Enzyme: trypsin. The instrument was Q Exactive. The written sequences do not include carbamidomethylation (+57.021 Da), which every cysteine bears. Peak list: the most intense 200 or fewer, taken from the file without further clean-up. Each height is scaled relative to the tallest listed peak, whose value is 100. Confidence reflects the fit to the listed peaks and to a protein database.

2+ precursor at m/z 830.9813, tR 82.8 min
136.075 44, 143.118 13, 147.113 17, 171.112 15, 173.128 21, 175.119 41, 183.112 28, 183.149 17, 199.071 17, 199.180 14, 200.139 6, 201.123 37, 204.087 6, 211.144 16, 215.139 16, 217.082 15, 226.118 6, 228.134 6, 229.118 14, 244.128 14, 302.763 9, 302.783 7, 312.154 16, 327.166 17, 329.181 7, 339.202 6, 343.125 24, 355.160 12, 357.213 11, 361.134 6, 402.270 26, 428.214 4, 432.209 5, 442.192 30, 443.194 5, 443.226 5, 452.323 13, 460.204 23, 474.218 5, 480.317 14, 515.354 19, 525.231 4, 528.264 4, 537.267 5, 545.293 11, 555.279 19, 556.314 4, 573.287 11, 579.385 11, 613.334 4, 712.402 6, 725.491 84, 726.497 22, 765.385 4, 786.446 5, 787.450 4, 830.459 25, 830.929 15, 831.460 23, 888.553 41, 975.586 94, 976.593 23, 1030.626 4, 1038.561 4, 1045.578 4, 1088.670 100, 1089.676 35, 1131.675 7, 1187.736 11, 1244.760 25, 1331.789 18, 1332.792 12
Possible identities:
1. ISESGVISYPLLGVVK - 99%
Molecular formula: C77H129N17O23
Theoretical neutral mass: 1659.9447 Da
Error: +2.0 ppm
Explained intensity: 69%
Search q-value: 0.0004
Neutral mass: 1659.948 Da
Peak identities:
immonium Y 136.08
int(LG-28) 143.12
y1 147.11
int(LG) 171.11
a2 173.13
b2-18 183.11
int(PL-28) 183.15
int(SE-18) 199.07
b2 201.12
int(PL) 211.14
int(SE) 217.08
int(SGV-18) 226.12
int(SGV) 244.13
b3-18 312.15
int(SGVI) 357.21
int(SESG) 361.13
y4 402.27
b5 474.22
int(PLLGV) 480.32
y5 515.35
a6 545.29
b6-18 555.28
b6 573.29
int(PLLGVV) 579.39
y7 725.49
y7 isotope 726.50
y8 888.55
y9 975.59
y9 isotope 976.59
y10 1088.67
y10 isotope 1089.68
y11 1187.74
y12 1244.76
y13 1331.79
y13 isotope 1332.79